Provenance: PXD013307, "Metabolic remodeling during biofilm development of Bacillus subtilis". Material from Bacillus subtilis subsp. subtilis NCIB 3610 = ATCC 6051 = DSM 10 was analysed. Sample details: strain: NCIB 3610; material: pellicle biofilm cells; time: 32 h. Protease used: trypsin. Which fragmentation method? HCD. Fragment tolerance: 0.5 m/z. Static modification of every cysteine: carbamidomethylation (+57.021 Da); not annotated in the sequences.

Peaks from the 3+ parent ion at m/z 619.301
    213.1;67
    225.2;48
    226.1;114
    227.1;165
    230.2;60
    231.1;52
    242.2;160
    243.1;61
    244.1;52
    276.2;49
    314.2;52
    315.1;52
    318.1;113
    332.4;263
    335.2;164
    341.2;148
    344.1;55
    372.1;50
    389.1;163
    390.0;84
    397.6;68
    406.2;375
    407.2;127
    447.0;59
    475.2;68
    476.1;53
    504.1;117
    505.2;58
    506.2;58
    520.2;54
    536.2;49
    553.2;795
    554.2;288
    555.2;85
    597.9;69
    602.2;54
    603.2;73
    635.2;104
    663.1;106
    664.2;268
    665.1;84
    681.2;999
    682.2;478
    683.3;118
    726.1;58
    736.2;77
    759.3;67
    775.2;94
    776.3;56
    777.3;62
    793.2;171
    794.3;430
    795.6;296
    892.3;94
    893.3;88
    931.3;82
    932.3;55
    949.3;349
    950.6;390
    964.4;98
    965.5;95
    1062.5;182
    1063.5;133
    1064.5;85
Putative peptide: DPQYMTGVGLIQFACR (99%)
Modified residues: only the fixed ones
Molecular formula: C81H126N22O24S2
Theoretical neutral mass: 1854.8757 Da
Explained intensity: 64%
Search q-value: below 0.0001
Protein match: Cell division protein FtsA (ftsA, P28264)
Neutral mass: 1854.881 Da
Residues the ladder does not order: D1-P2, Q3-Y4, C15-R16
Marked peaks: 681.2 is y_5+, 553.2 is y_4+, 682.2 is y_5+ isotope, 794.3 is y_6+, 406.2 is y_3+, 949.3 is b_9+, 554.2 is y_4+ isotope, 664.2 is y_5-NH3+, 1062.5 is b_10+, 793.2 is b_7+, 335.2 is y_2+, 389.1 is y_3-NH3+, 341.2 is y_5++ or b_3+, 407.2 is y_3+ isotope, 504.1 is b_4+, 318.1 is y_2-NH3+ or b_5++, 663.1 is y_5-H2O+, 635.2 is b_5+, 964.4 is y_8+, 775.2 is b_7-H2O+, 892.3 is b_8+, 665.1 is y_5-NH3+ isotope, 931.3 is b_9-H2O+, 736.2 is b_6+, 475.2 is b_9++, 213.1 is b_2+, 777.3 is y_6-NH3+, 536.2 is y_4-NH3+